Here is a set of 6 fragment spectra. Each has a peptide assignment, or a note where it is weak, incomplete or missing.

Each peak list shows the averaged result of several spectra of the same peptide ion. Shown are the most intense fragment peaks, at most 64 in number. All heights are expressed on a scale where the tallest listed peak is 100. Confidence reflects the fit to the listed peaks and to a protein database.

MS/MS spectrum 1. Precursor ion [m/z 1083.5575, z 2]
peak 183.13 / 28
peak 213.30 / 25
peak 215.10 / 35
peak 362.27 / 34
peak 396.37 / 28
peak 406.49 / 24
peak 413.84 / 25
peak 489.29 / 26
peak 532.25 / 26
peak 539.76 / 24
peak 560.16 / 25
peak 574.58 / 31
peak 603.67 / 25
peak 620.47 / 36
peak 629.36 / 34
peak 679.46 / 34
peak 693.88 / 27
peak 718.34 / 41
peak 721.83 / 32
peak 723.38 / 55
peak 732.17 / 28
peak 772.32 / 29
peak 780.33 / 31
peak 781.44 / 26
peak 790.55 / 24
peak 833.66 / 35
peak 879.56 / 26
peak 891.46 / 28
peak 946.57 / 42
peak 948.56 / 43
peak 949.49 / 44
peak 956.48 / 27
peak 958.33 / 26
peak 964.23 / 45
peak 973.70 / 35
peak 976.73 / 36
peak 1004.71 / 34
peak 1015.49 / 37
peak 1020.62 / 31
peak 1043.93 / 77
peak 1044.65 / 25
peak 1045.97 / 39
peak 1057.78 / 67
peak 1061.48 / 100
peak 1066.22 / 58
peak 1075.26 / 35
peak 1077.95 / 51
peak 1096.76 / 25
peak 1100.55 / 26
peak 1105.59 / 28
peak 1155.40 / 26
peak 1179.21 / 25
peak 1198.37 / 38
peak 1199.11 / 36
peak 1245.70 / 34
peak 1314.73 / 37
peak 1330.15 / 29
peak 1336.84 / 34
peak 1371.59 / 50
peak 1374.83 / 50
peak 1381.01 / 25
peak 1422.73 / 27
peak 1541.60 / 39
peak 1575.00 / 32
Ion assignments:
620.47  y5+
833.66  y8+
948.56  y9+
1061.48  y10+
1245.70  y12+
1374.83  y13+
976.73  y18++
215.10  b2+
362.27  b3+
1105.59  b10+
1044.65  y10-NH3+
Best hit: TLFIDDSEAILDAAAQFGIR - 0.90
Chemical formula: C97H152N24O32 | Explained intensity: 20% | Bond coverage: 8 of 19

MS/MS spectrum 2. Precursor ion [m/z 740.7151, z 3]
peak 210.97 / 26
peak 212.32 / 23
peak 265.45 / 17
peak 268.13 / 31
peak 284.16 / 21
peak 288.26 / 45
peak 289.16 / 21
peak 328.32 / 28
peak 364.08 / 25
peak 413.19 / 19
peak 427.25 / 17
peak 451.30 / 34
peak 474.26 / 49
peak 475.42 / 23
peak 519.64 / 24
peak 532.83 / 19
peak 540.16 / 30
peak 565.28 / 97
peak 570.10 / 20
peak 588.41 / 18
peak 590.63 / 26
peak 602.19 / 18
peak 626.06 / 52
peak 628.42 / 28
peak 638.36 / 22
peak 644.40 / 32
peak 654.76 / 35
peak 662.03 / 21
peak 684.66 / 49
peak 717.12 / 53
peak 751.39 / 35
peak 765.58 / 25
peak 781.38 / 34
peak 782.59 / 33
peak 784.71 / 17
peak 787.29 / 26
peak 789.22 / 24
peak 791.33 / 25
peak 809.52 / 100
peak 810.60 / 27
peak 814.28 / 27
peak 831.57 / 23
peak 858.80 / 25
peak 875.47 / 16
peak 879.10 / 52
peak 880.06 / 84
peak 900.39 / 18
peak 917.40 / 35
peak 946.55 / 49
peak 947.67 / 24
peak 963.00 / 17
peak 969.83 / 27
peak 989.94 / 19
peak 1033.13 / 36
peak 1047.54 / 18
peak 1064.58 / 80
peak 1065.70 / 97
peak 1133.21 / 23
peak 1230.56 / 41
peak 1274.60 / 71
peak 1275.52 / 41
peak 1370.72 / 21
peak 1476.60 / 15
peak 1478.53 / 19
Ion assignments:
288.26  y2+
588.41  y5+
917.40  y9+
1064.58  y10+
532.83  y10++
1274.60  y12+
474.26  b4+
809.52  b7+
946.55  b8+
781.38  b14++
1047.54  y10-NH3+
570.10  b10-H2O++
810.60  b7+ isotope
947.67  b8+ isotope
1275.52  y12+ isotope
Best hit: RVFAYATHPIFSGNAANN(+0.98)LR - 0.75; else RVFAYATHPIFSGNAAN(+0.98)NLR - 0.10

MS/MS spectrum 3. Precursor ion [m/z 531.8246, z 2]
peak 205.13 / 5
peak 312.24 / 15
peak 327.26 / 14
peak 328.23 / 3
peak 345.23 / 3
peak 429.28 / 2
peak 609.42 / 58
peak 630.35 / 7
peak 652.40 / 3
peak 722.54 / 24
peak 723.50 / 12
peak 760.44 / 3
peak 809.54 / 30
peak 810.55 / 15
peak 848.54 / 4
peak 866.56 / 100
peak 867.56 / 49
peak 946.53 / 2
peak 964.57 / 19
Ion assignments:
312.24  y2+
609.42  y5+
722.54  y6+
809.54  y7+
866.56  y8+
848.54  y8-H2O+
946.53  y9-NH3+
723.50  y6+ isotope
810.55  y7+ isotope
867.56  y8+ isotope
Best hit: VPGSLIALHR - 0.99
Chemical formula: C48H83N15O12 | Explained intensity: 84% | Bond coverage: 5 of 9

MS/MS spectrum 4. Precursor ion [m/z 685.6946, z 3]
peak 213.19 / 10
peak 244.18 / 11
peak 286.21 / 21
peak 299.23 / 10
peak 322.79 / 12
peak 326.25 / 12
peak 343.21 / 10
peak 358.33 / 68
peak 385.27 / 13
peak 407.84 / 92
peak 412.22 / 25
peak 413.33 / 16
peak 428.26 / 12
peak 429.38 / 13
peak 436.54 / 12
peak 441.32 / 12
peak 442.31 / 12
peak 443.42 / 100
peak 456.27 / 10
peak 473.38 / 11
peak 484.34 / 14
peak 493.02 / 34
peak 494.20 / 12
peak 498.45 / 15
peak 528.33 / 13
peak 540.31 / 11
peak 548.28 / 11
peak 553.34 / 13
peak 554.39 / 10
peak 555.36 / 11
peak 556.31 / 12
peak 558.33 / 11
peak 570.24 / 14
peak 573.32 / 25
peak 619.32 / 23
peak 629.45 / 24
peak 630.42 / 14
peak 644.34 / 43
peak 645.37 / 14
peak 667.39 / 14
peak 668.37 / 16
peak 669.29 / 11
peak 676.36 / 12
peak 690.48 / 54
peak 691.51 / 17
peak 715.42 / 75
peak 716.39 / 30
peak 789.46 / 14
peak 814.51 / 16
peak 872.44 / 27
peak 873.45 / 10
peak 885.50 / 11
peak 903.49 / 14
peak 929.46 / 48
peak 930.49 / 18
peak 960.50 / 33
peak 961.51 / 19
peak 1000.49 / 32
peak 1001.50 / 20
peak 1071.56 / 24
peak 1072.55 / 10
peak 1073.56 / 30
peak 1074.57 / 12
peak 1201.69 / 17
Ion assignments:
548.28  y4+
619.32  y5+
690.48  y6+
789.46  y7+
903.49  y8+
960.50  y9+
1073.56  y10+
1201.69  y11+
385.27  b4+
456.27  b5+
668.37  b7+
553.34  b6-H2O+
286.21  b3+ or y2-H2O+
885.50  y16++ or y8-H2O+
691.51  y6+ isotope
961.51  y9+ isotope
1074.57  y10+ isotope
Best hit: TALVAN(+0.98)PWQLGNVAAMLER - 0.80; else TALVANPWQLGN(+0.98)VAAMLER - 0.20

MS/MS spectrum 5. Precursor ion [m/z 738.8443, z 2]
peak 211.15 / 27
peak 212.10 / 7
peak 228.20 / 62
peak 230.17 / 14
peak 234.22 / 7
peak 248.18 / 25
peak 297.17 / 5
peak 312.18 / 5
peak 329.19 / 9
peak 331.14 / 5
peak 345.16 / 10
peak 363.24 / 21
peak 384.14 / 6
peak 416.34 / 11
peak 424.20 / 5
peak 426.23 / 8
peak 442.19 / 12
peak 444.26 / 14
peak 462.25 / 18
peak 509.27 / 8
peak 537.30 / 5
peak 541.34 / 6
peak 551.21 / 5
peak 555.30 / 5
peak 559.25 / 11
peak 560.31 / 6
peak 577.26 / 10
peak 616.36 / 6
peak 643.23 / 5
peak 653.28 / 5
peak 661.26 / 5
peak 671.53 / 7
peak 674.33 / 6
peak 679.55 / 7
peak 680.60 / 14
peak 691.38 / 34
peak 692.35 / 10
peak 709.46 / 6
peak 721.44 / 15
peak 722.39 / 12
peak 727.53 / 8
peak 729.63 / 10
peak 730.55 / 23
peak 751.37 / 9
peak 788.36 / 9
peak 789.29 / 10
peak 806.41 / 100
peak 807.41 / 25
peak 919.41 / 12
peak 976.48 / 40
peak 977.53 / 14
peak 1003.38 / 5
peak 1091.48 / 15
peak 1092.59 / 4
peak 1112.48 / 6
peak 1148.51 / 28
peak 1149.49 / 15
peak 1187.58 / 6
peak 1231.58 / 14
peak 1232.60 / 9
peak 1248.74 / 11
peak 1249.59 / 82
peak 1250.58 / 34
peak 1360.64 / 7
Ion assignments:
248.18  y2+
363.24  y3+
462.25  y4+
577.26  y5+
691.38  y6+
806.41  y7+
919.41  y8+
976.48  y9+
1091.48  y10+
1148.51  y11+
1249.59  y12+
228.20  b2+
329.19  b3+
671.53  b7+
230.17  y2-H2O+
345.16  y3-H2O+
444.26  y4-H2O+
559.25  y5-H2O+
674.33  y6-NH3+
788.36  y7-H2O+
789.29  y7-NH3+
537.30  y10-H2O++
1231.58  y12-H2O+
616.36  y12-H2O++
1360.64  y13-NH3+
211.15  b2-NH3+
312.18  b3-NH3+
541.34  b6-NH3+
653.28  b7-H2O+
692.35  y6+ isotope
807.41  y7+ isotope
977.53  y9+ isotope
1092.59  y10+ isotope
1149.49  y11+ isotope
1250.58  y12+ isotope
Best hit: VQTGDGIN(+0.98)NDVDTK - 0.60; else VQTGDGINN(+0.98)DVDTK - 0.40

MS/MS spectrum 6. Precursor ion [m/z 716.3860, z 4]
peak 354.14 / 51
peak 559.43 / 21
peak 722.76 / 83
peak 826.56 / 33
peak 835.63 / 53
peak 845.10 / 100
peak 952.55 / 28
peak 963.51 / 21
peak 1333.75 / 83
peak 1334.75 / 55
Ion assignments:
559.43  y5+
952.55  y8+
1333.75  y12+
1334.75  y12+ isotope
Best hit: YSISQLAAAGLTPQQPLGNHQQASLLR - 0.60

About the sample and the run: Biological source: Escherichia coli. The peptide ions were fragmented by HCD. Fragment m/z values are accurate only to about 0.5.